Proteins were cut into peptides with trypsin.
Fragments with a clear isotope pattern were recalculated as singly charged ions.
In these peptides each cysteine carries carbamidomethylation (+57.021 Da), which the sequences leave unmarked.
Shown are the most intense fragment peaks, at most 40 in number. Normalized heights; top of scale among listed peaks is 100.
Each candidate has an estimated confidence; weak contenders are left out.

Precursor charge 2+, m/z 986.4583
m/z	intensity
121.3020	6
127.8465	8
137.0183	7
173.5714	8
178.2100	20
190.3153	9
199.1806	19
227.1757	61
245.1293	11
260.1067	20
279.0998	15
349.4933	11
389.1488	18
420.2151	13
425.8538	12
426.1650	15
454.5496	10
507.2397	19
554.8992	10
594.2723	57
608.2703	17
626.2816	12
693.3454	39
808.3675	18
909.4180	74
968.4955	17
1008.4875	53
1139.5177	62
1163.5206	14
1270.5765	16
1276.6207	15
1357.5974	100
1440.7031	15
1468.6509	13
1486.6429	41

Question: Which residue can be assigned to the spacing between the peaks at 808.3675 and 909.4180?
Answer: The distance between the peaks is 101.0505, which fits the residue mass of threonine (T), 101.0477.

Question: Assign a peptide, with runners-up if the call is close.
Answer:
#1 LLMQESMMVTDVSSGSEK	99%

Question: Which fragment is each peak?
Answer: {"y13": 1357.5974, "y9": 909.4180, "y11": 1139.5177, "b2": 227.1757, "y6": 594.2723, "y10": 1008.4875, "y14": 1486.6429, "y7": 693.3454, "int(MQ)": 260.1067, "a2": 199.1806, "y5": 507.2397, "y8": 808.3675, "int(MQE)": 389.1488, "y12": 1270.5765, "y4": 420.2151, "y14-H2O": 1468.6509}

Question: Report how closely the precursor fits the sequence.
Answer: The error is +1.1 ppm, given a calculated m/z of 986.4572.

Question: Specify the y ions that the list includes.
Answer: y4, y5, y6, y7, y8, y9, y10, y11, y12, y13 and y14.